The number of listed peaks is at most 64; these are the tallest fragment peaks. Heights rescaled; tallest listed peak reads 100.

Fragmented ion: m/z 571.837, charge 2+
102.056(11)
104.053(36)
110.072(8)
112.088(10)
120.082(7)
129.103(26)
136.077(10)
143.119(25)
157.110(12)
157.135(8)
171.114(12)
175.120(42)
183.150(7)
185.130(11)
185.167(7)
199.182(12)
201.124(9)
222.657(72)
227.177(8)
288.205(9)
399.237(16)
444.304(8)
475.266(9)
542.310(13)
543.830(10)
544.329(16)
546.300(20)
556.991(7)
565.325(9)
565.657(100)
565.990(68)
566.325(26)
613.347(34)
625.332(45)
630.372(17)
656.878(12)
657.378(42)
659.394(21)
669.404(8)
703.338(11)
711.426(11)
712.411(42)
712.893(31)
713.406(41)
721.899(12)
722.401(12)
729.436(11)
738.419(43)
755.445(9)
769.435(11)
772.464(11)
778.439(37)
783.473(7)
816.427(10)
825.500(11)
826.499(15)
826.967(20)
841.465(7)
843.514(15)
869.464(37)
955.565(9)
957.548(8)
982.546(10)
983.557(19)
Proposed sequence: GLEALLASNVR - high
Chemical formula: C49H87N15O16
Theoretical neutral mass: 1141.6455 Da
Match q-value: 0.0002
Protein: ParB-like nuclease domain protein (DEACI_0442, A0A8S0VVM7)
Neutral mass: 1141.659 Da
Peak identities:
102.056(11) = immonium E
104.053(36) = ?
110.072(8) = ?
112.088(10) = immonium R-NH3
120.082(7) = ?
129.103(26) = ?
136.077(10) = ?
143.119(25) = a2
157.110(12) = y1-H2O
157.135(8) = ?
171.114(12) = b2
175.120(42) = y1
183.150(7) = ?
185.130(11) = ?
185.167(7) = ?
199.182(12) = ?
201.124(9) = ?
222.657(72) = ?
227.177(8) = ?
288.205(9) = ?
399.237(16) = ?
444.304(8) = ?
475.266(9) = y4
542.310(13) = ?
543.830(10) = ?
544.329(16) = ?
546.300(20) = y5
556.991(7) = ?
565.325(9) = ?
565.657(100) = ?
565.990(68) = ?
566.325(26) = ?
613.347(34) = ?
625.332(45) = ?
630.372(17) = ?
656.878(12) = ?
657.378(42) = ?
659.394(21) = y6
669.404(8) = ?
703.338(11) = ?
711.426(11) = ?
712.411(42) = ?
712.893(31) = ?
713.406(41) = ?
721.899(12) = ?
722.401(12) = ?
729.436(11) = ?
738.419(43) = ?
755.445(9) = y7-NH3
769.435(11) = ?
772.464(11) = y7
778.439(37) = ?
783.473(7) = ?
816.427(10) = ?
825.500(11) = y8-H2O
826.499(15) = y8-NH3
826.967(20) = ?
841.465(7) = ?
843.514(15) = y8
869.464(37) = b9
955.565(9) = ?
957.548(8) = ?
982.546(10) = ?
983.557(19) = ?
Likely also present: RLEPELMLVADRLR (3+, m/z 571.00): 288.205 is y2, 399.237 is b3, 444.304 is y3, 625.332 is b5, 630.372 is y5, 729.436 is y6, 738.419 is b6, 982.546 is b8

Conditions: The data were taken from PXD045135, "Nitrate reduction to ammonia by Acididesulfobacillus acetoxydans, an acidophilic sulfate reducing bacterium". Organism: Acididesulfobacillus acetoxydans. Sample conditions: strain: DSM 29876; material: cells; medium: anoxic basal medium with glycerol and yeast extract; time: mid-exponential phase; treatment: nitrate as electron acceptor (20 mM nitrate). The sample was digested using trypsin. Instrument: Orbitrap Exploris 480, HCD.